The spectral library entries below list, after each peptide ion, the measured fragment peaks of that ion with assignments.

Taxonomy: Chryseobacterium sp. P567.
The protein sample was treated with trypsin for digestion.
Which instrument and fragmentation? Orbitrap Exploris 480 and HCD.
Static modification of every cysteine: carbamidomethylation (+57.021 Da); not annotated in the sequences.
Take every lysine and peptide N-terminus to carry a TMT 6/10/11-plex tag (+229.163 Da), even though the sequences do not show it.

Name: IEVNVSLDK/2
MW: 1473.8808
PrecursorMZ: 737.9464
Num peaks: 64
110.071 13
120.081 9
136.076 5
159.092 4
173.150 4
175.119 13
175.156 5
176.160 8
184.108 3
188.160 5
202.078 22
212.103 4
230.170 100 intact tag
239.114 3
248.181 6
315.260 23 a1
343.254 29 b1
376.276 74 y1
387.199 16
433.298 9
444.301 7 a2
472.297 44 b2
473.331 5
491.303 14 y2
527.376 3
543.370 6 a3
546.381 6
571.365 19 b3
604.387 7 y3
656.418 6
685.408 26 b4
690.406 4
691.418 25 y4
729.444 11
729.938 14
755.487 3
756.484 6 a5
784.476 14 b5
785.479 16
790.486 9 y5
871.519 7
872.513 10
904.531 14 y6
905.532 19
967.583 3
985.593 6 y7-H2O
1003.599 8 y7
1004.602 18
1088.511 3
1089.526 9
1099.619 15 b8
1100.622 31
1115.634 4
1117.631 4
1118.634 7
1132.643 11 y8
1133.644 28
1246.727 13
1300.744 10
1303.751 4
1316.758 5
1317.766 37
1318.767 62
1321.775 17
Reliability: very high, 99%

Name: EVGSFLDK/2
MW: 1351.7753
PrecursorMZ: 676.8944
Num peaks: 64
110.510 2
120.081 3 Imm-F
132.852 3
132.963 2
155.126 2
157.132 2
173.149 6
175.156 6
186.153 3
188.160 6
202.078 21
230.170 89 intact tag
230.186 2
248.180 2
313.244 3
330.270 3
331.218 25 a1
331.254 2
359.213 69 b1
359.242 2
375.272 2
376.276 100 y1
430.286 15 a2
458.281 25 b2
473.293 2 y2-H2O
474.276 2 y2-NH3
491.302 22 y2
515.303 13 b3
574.340 7 a4
584.321 2 b4-H2O
598.329 1
602.334 24 b4
604.387 20 y3
661.889 2
667.890 19 precursor-H2O(2+)
721.408 10 a5
731.391 5 b5-H2O
738.379 2
739.383 2
749.402 22 b5
751.454 14 y4
834.489 3 a6
836.453 1
837.447 2
838.486 11 y5
862.487 18 b6
877.494 2 y6-H2O
879.511 2
880.499 1
895.508 45 y6
905.529 1
959.503 3 b7-H2O
977.513 68 b7
994.576 37 y7
995.517 16
1105.606 3
1123.619 19
1165.639 1
1176.642 2
1177.640 7
1178.640 8
1180.648 8
1194.656 30
1195.656 65
Reliability: very high, 99%

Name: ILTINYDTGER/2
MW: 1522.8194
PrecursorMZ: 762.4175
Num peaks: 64
110.071 5
112.087 4 Imm-R-NH3
116.070 3
136.076 16 Imm-Y
158.092 7 y1-NH3
159.076 3 TG internal
173.149 5
175.119 39 y1
175.156 3
186.153 4
187.071 3 GE internal
188.159 3
199.071 3
202.078 13
230.170 71 intact tag
269.124 4
287.134 3 y2-NH3
288.119 3 TGE internal
315.259 33 a1
326.145 5
342.271 3
343.254 48 b1
344.158 8 y3-NH3
361.183 5 y3
376.275 6
393.142 3 NYD internal
418.205 4
428.343 4 a2
445.205 8 y4-NH3
456.338 29 b2
462.230 100 y4
513.358 4
529.389 3 a3
539.375 5 b3-H2O
557.385 34 b3
560.232 3 y5-NH3
577.258 5 y5
642.474 3 a4
652.458 6 b4-H2O
670.469 17 b4
740.319 5 y6
740.404 7
753.410 8 precursor-H2O(2+)
784.512 25 b5
837.335 5 y7-NH3
854.362 13 y7
919.580 3 a6
947.573 7 b6
967.446 12 y8
1045.576 3 b7-NH3
1062.602 44 b7
1068.494 30 y9
1137.552 3
1181.578 53 y10
1220.673 3 b9
1294.661 14
1325.680 3
1349.700 7
1351.686 5
1365.701 9
1366.701 22
1367.701 29
1368.709 34
1369.707 40
Reliability: very high, 99%

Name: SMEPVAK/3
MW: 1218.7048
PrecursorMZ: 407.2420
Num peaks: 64
110.071 13
120.081 10
136.076 60
153.066 5
162.091 4
167.082 3
169.133 13
175.119 6
197.128 10
202.077 18
207.157 11
210.628 3
219.113 6
221.154 4
229.166 4
230.170 56 intact tag
276.167 9
301.207 7
301.677 5
315.260 6
317.202 9 b1
330.270 3
343.254 13
360.245 3
375.273 8
376.276 100 y1
386.261 3
391.194 3
392.193 6
393.754 4
398.260 15
414.291 18
420.248 6 a2
433.297 11
440.298 5
441.302 35
442.323 7
447.313 83 y2
448.243 28 b2
487.309 4
488.355 5
489.360 37
490.319 16
499.344 11
543.333 6
544.337 8
546.381 15 y3
549.290 17 a3
559.275 4 b3-H2O
576.371 22
577.285 90 b3
600.393 12
603.362 3
604.365 23
618.402 11
628.386 6
643.431 4 y4
670.378 4
674.333 4 b4
696.396 4
705.415 6
713.404 5
714.406 23
733.407 14
Reliability: very high, 98%

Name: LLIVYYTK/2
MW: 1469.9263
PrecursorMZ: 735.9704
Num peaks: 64
110.071 15
120.081 23
136.076 13 Imm-Y
159.092 2
173.149 9
175.119 5
175.156 4
186.153 6
188.159 3
199.181 2 LI-CO internal
202.077 16
227.175 3 LI internal
229.167 2
230.170 100 intact tag
248.181 4
315.259 28 a1
326.245 2 LIV internal
329.239 2
343.254 61 b1
376.276 37 y1
428.343 10 a2
456.338 74 b2
477.323 29 y2
491.301 5
529.319 2
541.427 10 a3
569.422 63 b3
592.331 3
604.388 7
621.320 3
640.387 36 y3
640.487 4
658.404 4
663.366 6
668.490 49 b4
692.356 3
705.433 2
709.417 2
713.957 3
726.966 2 precursor-H2O(2+)
741.442 3
749.374 5
755.413 4
776.446 4
803.449 53 y4
803.553 4 a5
831.553 24 b5
846.456 2
902.516 50 y5
966.621 3 a6
976.487 2
977.485 10
987.517 2
994.617 10 b6
1015.601 30 y6
1095.664 4 b7
1113.679 2
1128.685 27 y7
1241.771 9
1298.800 2
1312.781 3
1313.805 4
1314.806 22
1315.815 30
Reliability: very high, 99%

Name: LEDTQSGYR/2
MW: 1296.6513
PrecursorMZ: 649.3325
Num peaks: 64
110.071 6
112.087 9 Imm-R-NH3
116.070 4
136.076 39 Imm-Y
157.108 4 y1-H2O
158.092 14 y1-NH3
175.119 50 y1
176.159 6
188.160 5
193.097 8
202.078 83
206.092 5
230.170 46 intact tag
289.161 27
301.207 4
315.260 14 a1
321.155 13 y2-NH3
338.182 25 y2
343.254 17 b1
376.275 7
378.177 8 y3-NH3
404.188 5
443.230 5
444.301 4 a2
465.208 7 y4-NH3
472.296 19 b2
482.236 4 y4
490.308 5
502.281 4
515.339 5
585.380 4
587.324 59 b3
610.296 7 y5
617.335 7
627.317 10
634.324 3
639.289 6
640.329 23 precursor-H2O(2+)
640.821 9 precursor-NH3(2+)
659.361 6
670.359 5 b4-H2O
688.370 16 b4
705.399 3
711.341 70 y6
788.436 8 a5
816.428 22 b5
826.368 19 y7
885.451 4 b6-H2O
894.484 6
903.460 15 b6
932.480 4
942.467 4 b7-H2O
955.409 22 y8
959.467 7
960.477 31 b7
1009.513 7
1068.497 20
1095.544 7
1122.516 12
1123.525 16
1125.510 6
1139.532 49
1140.532 100
1164.648 4
Reliability: very high, 99%